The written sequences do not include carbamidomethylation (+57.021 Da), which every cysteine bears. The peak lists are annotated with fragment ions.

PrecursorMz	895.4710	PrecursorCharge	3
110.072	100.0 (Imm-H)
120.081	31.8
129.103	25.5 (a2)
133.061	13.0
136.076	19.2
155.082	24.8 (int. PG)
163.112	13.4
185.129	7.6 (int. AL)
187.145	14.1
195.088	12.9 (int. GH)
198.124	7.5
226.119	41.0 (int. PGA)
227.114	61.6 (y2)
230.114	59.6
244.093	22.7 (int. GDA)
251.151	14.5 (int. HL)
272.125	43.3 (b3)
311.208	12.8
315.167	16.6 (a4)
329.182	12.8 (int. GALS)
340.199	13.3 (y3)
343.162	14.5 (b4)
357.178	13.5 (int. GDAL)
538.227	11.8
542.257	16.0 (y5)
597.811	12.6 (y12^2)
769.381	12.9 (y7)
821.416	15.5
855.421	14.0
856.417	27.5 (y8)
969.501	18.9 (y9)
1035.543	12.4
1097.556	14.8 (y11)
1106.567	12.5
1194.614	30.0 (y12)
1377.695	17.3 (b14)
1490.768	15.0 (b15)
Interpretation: VGDALTLAVGHLDDLPGALSNLSDLHA, 90%
Calculated mass: 2683.3817 Da
Precursor mass error: +3.5 ppm
Residues the ladder does not order: V1-D3, L5-D14, G17-A18, N21-L22, S23-D24, H26-A27

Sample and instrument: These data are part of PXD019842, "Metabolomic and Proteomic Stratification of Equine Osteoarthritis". The sample derives from Equus caballus. The sample: material: synovial fluid; extract: native (no depletion). enzyme=trypsin. Acquisition instrument: Q Exactive.